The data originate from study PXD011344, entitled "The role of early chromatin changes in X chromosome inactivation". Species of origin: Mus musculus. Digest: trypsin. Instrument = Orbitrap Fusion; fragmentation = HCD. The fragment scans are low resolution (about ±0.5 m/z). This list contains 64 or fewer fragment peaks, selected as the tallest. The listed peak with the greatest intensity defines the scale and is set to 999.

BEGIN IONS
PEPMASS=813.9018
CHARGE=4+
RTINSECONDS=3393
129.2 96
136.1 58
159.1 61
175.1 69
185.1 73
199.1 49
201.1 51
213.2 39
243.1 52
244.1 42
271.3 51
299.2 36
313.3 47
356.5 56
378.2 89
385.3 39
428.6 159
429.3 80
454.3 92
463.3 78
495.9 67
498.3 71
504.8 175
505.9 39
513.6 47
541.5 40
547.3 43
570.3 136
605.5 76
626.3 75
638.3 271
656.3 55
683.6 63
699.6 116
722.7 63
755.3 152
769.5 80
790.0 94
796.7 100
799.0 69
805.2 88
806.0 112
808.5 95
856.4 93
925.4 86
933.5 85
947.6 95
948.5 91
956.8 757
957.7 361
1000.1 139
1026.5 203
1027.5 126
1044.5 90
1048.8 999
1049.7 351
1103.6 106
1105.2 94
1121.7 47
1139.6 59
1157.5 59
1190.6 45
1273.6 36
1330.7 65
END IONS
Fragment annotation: 129.2 -> y1-18; 185.1 -> b4(2+); 378.2 -> b7(2+); 428.6 -> b8(2+); 498.3 -> b5; 605.5 -> y5; 626.3 -> b6; 638.3 -> y17(3+); 699.6 -> y19(3+); 755.3 -> b7; 856.4 -> b8; 925.4 -> b9-18; 947.6 -> y17-18(2+); 956.8 -> y17(2+); 1000.1 -> y18(2+); 1026.5 -> b10-18; 1027.5 -> b10-18 iso1; 1044.5 -> b10; 1048.8 -> y19(2+); 1105.2 -> y20(2+); 1139.6 -> b11-18; 1157.5 -> b11; 1190.6 -> y10
Best hit: HSSGEQETSTLPSPPLLTTVEDVNQDNKTK
Reliability: fairly high, 90%
PTMs: none
Formula: C136H222N38O54
Monoisotopic mass: 3251.5794 Da
Backbone bonds with an ion: 11 of 29
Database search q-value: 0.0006